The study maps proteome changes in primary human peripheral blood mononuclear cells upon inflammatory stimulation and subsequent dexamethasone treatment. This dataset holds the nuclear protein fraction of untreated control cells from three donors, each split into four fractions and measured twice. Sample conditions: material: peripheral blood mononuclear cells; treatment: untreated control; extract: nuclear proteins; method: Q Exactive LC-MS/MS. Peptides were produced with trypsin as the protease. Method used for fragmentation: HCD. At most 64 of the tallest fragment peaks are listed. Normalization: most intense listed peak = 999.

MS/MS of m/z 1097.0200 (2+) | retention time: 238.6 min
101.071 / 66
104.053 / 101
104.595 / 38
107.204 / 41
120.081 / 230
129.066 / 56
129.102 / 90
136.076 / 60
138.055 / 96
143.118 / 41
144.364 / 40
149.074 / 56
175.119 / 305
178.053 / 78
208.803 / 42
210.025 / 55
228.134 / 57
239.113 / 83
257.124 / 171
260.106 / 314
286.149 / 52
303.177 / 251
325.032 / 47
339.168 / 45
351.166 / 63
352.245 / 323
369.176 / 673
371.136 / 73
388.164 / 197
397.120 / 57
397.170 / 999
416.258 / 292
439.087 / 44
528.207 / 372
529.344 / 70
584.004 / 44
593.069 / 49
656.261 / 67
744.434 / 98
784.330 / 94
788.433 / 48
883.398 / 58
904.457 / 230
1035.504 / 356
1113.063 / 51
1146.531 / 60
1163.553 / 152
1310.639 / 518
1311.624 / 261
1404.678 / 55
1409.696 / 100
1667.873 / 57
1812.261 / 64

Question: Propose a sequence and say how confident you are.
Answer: (pyro)-QDAVMQQVFQMC(cam)NTLLQR (0.99)

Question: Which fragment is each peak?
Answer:
101.07 → Imm-Q
104.05 → Imm-M
120.08 → Imm-F
175.12 → y1+
228.13 → int(QV)
257.12 → int(QQ)
260.11 → int(MQ)
286.15 → y2-NH3+
303.18 → y2+
369.18 → a4+
388.16 → int(MQQ)
397.17 → b4+
416.26 → y3+
528.21 → b5+
529.34 → y4+
656.26 → b6+
744.43 → y6+
784.33 → b7+
883.40 → b8+
904.46 → y7+
1035.50 → y8+
1146.53 → y9-NH3+
1163.55 → y9+
1310.64 → y10+
1409.70 → y11+

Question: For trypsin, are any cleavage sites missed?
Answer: Zero missed sites.

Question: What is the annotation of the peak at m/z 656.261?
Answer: At m/z 656.261 the ion is b6+, which denotes the first 6 residues (QDAVMQ), charge 1+.

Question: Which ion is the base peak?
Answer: m/z 397.170 is assigned as b4+, that is, the first 4 residues (QDAV), charge 1+.

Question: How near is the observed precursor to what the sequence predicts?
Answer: Using the theoretical m/z of 1097.0161, one obtains an error of +3.5 ppm.